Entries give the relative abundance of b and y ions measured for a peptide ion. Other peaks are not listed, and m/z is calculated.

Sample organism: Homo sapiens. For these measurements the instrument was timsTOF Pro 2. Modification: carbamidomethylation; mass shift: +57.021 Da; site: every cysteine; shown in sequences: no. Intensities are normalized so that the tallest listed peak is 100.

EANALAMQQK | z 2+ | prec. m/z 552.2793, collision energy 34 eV
[
315.130|51.1 b3
534.270|100.0 y4
718.392|32.6 y6
789.429|60.3 y7
903.472|26.2 y8
]

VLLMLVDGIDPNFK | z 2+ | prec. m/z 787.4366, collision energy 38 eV
[
213.160|44.8 b2
294.181|41.4 y2
326.244|59.7 b3
408.224|26.0 y3
457.284|72.4 b4
505.277|34.8 y4
570.368|77.3 b5
620.304|56.3 y5
669.437|38.1 b6
733.388|26.5 y6
784.464|24.3 b7
790.409|37.6 y7
905.436|100.0 y8
1004.505|43.1 y9
1117.589|38.7 y10
1248.629|12.7 y11
1361.713|8.8 y12
1427.760|29.8 b13
]

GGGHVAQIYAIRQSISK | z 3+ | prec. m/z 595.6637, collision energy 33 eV
[
309.131|13.8 b4
347.229|45.4 y3
408.199|100.0 b5
434.261|62.1 y4
479.236|14.9 b6
533.306|32.8 y9++
607.295|11.5 b7
612.336|31.0 b12++
653.878|48.9 y11++
676.365|29.9 b13++
689.396|42.5 y12++
718.421|47.7 y6
719.881|53.5 b14++
720.379|37.4 b8
738.930|33.9 y13++
776.423|30.5 b15++
819.939|43.1 b16++
831.505|31.0 y7
883.442|28.1 b9
902.542|27.0 y8
1065.605|65.5 y9
1178.689|30.5 y10
]

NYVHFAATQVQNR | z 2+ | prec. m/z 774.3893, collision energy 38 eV
[
278.114|72.5 b2
377.182|40.2 b3
514.241|40.9 b4
516.289|60.6 y4
644.347|46.5 y5
661.309|100.0 b5
732.346|59.9 b6
745.395|40.9 y6
803.383|48.0 b7
816.432|41.7 y7
887.469|58.3 y8
1032.490|17.3 b9
1034.538|83.4 y9
1171.597|20.5 y10
1259.617|25.2 b11
1270.665|20.5 y11
1373.660|52.7 b12
]

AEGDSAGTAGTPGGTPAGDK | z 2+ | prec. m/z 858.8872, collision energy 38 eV
[
319.161|80.0 y3
373.135|79.1 b4
460.167|40.9 b5
487.251|100.0 y5
531.205|45.7 b6
588.226|68.6 b7
689.274|67.6 b8
702.342|51.4 y8
760.311|42.8 b9
799.394|94.3 y9
900.442|73.3 y10
918.380|50.5 b11
957.464|91.4 y11
1028.501|69.5 y12
1129.548|8.6 y13
1186.570|21.9 y14
1230.523|20.9 b15
1257.607|8.6 y15
1516.687|57.1 y18
]

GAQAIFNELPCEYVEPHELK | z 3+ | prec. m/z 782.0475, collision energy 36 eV
[
257.124|44.1 b3
260.197|46.1 y2
328.162|78.3 b4
389.239|62.9 y3
426.235|61.5 y7++
441.246|24.5 b5
526.298|28.0 y4
588.314|27.3 b6
623.351|51.0 y5
700.829|100.0 y11++
752.394|35.7 y6
757.371|46.1 y12++
831.400|37.8 b8
851.462|28.7 y7
878.914|45.5 y14++
952.448|44.1 y15++
1008.990|36.4 y16++
1014.525|43.4 y8
1044.509|72.7 y17++
1143.568|34.3 y9
1201.567|38.5 b11
1303.599|35.7 y10
1400.651|42.7 y11
]

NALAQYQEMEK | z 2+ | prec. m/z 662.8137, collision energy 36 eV
[
276.155|83.2 y2
299.171|69.7 b3
407.196|100.0 y3
498.267|61.8 b5
536.238|37.1 y4
664.297|69.7 y5
827.360|74.2 y6
955.419|69.7 y7
1026.456|23.6 y8
1139.540|43.8 y9
]

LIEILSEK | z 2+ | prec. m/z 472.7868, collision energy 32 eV
[
276.155|45.7 y2
356.218|32.1 b3
363.187|100.0 y3
476.271|87.1 y4
589.356|51.2 y5
718.398|57.4 y6
831.482|56.8 y7
]

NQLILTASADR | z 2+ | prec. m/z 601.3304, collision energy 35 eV
[
356.193|62.0 b3
448.215|100.0 y4
469.277|50.4 b4
519.252|44.2 y5
620.300|90.3 y6
733.384|50.4 y7
846.468|34.5 y8
959.552|49.6 y9
]

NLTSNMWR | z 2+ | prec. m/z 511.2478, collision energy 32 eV
[
361.198|27.4 y2
492.239|38.1 y3
606.282|30.5 y4
693.314|47.2 y5
794.361|100.0 y6
907.445|29.4 y7
]